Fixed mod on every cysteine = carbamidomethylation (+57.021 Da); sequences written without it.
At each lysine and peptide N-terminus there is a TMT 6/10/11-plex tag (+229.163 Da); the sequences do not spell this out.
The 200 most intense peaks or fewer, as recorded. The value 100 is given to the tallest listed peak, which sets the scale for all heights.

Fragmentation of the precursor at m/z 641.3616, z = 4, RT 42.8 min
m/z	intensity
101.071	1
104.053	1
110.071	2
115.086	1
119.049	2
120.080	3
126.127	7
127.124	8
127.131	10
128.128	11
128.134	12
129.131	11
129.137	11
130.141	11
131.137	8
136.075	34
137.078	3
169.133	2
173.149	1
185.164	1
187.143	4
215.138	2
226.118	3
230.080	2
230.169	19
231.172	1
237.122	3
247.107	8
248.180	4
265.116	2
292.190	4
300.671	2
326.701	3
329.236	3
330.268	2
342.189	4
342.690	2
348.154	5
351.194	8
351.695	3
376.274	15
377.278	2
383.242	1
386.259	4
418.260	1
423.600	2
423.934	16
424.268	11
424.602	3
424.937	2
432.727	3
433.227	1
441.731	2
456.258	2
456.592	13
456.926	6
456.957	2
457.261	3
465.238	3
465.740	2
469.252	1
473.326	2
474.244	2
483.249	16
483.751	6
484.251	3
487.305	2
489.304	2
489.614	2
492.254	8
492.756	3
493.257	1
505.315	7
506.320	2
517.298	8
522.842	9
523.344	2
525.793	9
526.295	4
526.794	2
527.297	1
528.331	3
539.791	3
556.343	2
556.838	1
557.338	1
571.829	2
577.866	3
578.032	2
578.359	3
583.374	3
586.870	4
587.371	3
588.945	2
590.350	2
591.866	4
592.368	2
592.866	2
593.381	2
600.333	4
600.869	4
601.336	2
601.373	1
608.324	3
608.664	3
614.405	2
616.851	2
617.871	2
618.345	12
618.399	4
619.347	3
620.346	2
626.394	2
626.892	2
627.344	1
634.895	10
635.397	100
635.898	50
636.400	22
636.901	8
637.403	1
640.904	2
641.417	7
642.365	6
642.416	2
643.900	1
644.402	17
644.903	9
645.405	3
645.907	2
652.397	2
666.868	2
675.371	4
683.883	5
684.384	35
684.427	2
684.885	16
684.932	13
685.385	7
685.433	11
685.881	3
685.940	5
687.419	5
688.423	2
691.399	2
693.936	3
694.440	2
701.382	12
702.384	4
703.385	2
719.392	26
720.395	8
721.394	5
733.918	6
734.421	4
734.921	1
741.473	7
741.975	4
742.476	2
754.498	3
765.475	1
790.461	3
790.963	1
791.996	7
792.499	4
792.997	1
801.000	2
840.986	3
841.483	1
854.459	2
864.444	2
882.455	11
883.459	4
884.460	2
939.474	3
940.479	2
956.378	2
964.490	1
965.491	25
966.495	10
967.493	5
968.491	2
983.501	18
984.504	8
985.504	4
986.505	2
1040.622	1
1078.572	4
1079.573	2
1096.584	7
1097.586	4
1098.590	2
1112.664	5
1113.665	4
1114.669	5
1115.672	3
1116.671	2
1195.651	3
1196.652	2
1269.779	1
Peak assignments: 376.274 is y1, 505.315 is y2, 618.399 is y3, 571.829 is y5²⁺, 684.384 is y7²⁺, 456.592 is y7³⁺, 733.918 is y8²⁺, 489.614 is y8³⁺, 790.461 is y9²⁺, 840.986 is y10²⁺, 329.236 is b1, 386.259 is b2, 517.298 is b3, 618.345 is b4, 719.392 is b5, 882.455 is b6, 983.501 is b7, 1096.584 is b8, 1195.651 is b9, 487.305 is y2-H2O, 687.419 is y4-H3PO4, 522.842 is y5-H3PO4²⁺, 586.870 is y6-H3PO4²⁺, 627.344 is y6-NH3²⁺, 1269.779 is y7-H3PO4, 635.397 is y7-H3PO4²⁺, 684.932 is y8-H3PO4²⁺, 741.473 is y9-H3PO4²⁺, 791.996 is y10-H3PO4²⁺, 600.333 is b4-H2O, 701.382 is b5-H2O, 864.444 is b6-H2O, 965.491 is b7-H2O, 1078.572 is b8-H2O, 964.490 is b13-NH3²⁺, 489.304 is a3, 590.350 is a4, 691.399 is a5, 854.459 is a6, 187.143 is internal TI-CO, 215.138 is internal TI, 226.118 is internal PQ, 237.122 is internal TY-CO, 247.107 is internal TY-H2O, 265.116 is internal TY, 583.374 is internal PQK, 101.071 is imm(Q), 104.053 is imm(M), 136.075 is imm(Y), 230.169 is whole tag, 126.127 is reporter, 127.124 is reporter, 127.131 is reporter, 128.128 is reporter, 128.134 is reporter, 129.131 is reporter, 129.137 is reporter, 130.141 is reporter, 131.137 is reporter, 137.078 is imm(Y)+i, 231.172 is whole tag+i, 377.278 is y1+i, 456.926 is y7³⁺+i, 457.261 is y7³⁺+2i, 506.320 is y2+i, 523.344 is y5-H3PO4²⁺+i, 587.371 is y6-H3PO4²⁺+i, 601.336 is b4-H2O+i, 619.347 is b4+i, 620.346 is b4+2i, 635.898 is y7-H3PO4²⁺+i, 636.400 is y7-H3PO4²⁺+2i, 636.901 is y7-H3PO4²⁺+3i, 684.885 is y7²⁺+i, 685.385 is y7²⁺+2i, 685.433 is y8-H3PO4²⁺+i, 685.881 is y7²⁺+3i, 685.940 is y8-H3PO4²⁺+2i, 688.423 is y4-H3PO4+i, 702.384 is b5-H2O+i, 703.385 is b5-H2O+2i, 720.395 is b5+i, 721.394 is b5+2i, 734.421 is y8²⁺+i, 734.921 is y8²⁺+2i, 741.975 is y9-H3PO4²⁺+i, 742.476 is y9-H3PO4²⁺+2i, 790.963 is y9²⁺+i, 792.499 is y10-H3PO4²⁺+i, 792.997 is y10-H3PO4²⁺+2i, 841.483 is y10²⁺+i, 883.459 is b6+i, 884.460 is b6+2i, 966.495 is b7-H2O+i, 967.493 is b7-H2O+2i, 968.491 is b7-H2O+3i, 984.504 is b7+i, 985.504 is b7+2i, 986.505 is b7+3i, 1079.573 is b8-H2O+i, 1097.586 is b8+i, 1098.590 is b8+2i, 1196.652 is b9+i
Candidate: VGMTTYTIVPQKS[+79.9663]LEK (confidence 0.99)
Elemental formula: C104[13C]12H196N22[15N]3O34PS
Monoisotopic mass: 2561.4148 Da
Intensity explained: 71%
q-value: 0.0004
Species: Danio rerio
Precursor neutral mass: 2561.417 Da

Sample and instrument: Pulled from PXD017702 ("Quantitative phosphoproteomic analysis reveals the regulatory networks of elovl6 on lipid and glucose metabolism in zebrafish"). The sample derives from Danio rerio. The sample: material: liver; extract: IMAC phosphopeptide enrichment; tmt mix: wild type and elovl6 knockout livers. Proteins were digested with trypsin. Instrument used: Q Exactive Plus. Fragmentation used: HCD.